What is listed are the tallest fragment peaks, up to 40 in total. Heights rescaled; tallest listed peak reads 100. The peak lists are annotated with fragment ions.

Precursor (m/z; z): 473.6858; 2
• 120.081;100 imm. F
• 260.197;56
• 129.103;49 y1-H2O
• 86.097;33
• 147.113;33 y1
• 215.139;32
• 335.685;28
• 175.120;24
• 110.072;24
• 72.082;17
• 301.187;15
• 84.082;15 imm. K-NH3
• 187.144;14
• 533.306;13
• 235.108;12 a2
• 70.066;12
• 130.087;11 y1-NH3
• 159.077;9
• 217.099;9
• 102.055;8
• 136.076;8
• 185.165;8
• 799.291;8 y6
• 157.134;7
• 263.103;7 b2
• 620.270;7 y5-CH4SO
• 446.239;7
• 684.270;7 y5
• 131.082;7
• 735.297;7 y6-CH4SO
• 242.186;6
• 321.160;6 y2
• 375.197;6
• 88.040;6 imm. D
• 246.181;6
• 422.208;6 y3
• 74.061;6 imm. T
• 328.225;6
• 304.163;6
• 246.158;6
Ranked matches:
#1 FDDM(+15.99)TC(+71.04)K (confidence 0.75)
#2 other (confidence 0.25)

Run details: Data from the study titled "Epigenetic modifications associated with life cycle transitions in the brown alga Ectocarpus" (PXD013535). Derived from Ectocarpus siliculosus. Experimental condition: strain: Ec32; material: histones from isolated nuclei; extract: acid-extracted histones, SDS-PAGE gel band, protease digest. Peptides were produced with trypsin as the protease. The fragmentation method was HCD, and the measurements were made on Q Exactive HF-X.